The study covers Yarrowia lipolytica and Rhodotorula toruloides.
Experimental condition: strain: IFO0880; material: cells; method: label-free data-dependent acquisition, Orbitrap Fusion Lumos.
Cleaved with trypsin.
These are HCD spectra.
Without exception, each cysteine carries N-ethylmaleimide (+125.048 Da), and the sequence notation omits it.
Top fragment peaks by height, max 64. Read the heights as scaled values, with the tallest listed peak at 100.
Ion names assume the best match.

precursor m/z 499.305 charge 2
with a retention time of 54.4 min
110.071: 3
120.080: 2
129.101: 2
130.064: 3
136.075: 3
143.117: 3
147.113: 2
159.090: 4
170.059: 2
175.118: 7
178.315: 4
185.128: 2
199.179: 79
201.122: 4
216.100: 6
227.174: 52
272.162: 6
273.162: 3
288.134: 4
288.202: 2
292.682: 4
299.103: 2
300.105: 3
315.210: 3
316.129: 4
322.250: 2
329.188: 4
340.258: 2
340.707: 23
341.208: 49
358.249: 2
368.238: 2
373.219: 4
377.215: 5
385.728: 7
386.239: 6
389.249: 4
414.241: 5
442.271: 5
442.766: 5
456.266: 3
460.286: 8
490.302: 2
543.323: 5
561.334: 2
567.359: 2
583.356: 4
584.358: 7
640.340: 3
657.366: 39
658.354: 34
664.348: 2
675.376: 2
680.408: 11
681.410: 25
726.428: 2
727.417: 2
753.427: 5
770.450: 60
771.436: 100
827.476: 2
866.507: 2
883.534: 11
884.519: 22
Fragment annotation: 175.118 (y_1 +R), 288.202 (y_2 +L), 389.249 (y_3 +T), 460.286 (y_4 +A), 561.334 (y_5 +T), 658.354 (y_6 +N(-nh3)), 771.436 (y_7 +L), 884.519 (y_8 +L), 442.766 (y_8++), 227.174 (b_2 +IL), 340.258 (b_3 +L), 442.271 (y_4-H2O), 543.323 (y_5-H2O), 272.162 (y_5-H2O++), 640.340 (y_6-H2O), 753.427 (y_7-H2O), 377.215 (y_7-H2O++), 866.507 (y_8-H2O), 322.250 (b_3-H2O), 199.179 (a_2), 490.302 (p-H2O++)
ID: ILLN(-nh3)TATLR
ID confidence: medium
Neutral mass: 996.595 Da